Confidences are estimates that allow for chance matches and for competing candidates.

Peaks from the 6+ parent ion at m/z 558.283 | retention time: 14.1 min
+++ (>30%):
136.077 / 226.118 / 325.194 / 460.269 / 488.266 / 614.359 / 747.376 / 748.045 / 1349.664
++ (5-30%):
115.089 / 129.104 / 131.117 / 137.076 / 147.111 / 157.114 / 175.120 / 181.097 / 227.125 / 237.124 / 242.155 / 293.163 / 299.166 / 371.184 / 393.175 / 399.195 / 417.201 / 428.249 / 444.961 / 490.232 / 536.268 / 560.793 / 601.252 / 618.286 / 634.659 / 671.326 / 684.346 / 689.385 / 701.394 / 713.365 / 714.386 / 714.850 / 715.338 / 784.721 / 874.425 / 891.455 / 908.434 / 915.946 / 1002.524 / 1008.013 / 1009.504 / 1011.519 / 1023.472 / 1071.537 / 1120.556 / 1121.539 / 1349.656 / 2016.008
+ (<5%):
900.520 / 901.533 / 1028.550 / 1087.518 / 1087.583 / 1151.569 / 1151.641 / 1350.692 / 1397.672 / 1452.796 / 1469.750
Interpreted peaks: 175.120 (y1+), 299.166 (y4++), 684.346 (y5+), 908.434 (y7+), 1023.472 (y8+), 1151.569 (y9+), 1349.656 (y11+), 915.946 (y15++), 634.659 (y16+++), 1008.013 (y17++), 1120.556 (y19++), 747.376 (y19+++), 325.194 (b3+), 488.266 (b4+), 293.163 (b5++), 713.365 (b6+), 618.286 (y10-NH3++), 399.195 (b7-NH3++), 1087.518 (b9-H2O+), 460.269 (a4+), 226.118 (internal PQ), 393.175 (internal QTY), 428.249 (internal LADK), 490.232 (internal YPQT), 715.338 (internal PQTYQP), 136.077 (immonium Y)
Best match: RPAYPQTYQPQLADKTHPTKDHSSFFQR
Posterior probability: 99%
Modified residues: none
Molecular formula: C150H222N44O44
Explained intensity: 51%
Cleavages seen: 15 of 27
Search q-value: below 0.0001
Residues the ladder does not order: R1-A3, T7-Q9, P10-Q11, D14-H17, P18-T19, H22-S23, F25-Q27

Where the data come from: Protease: trypsin. The mass spectrometer used for acquisition was TripleTOF 6600+.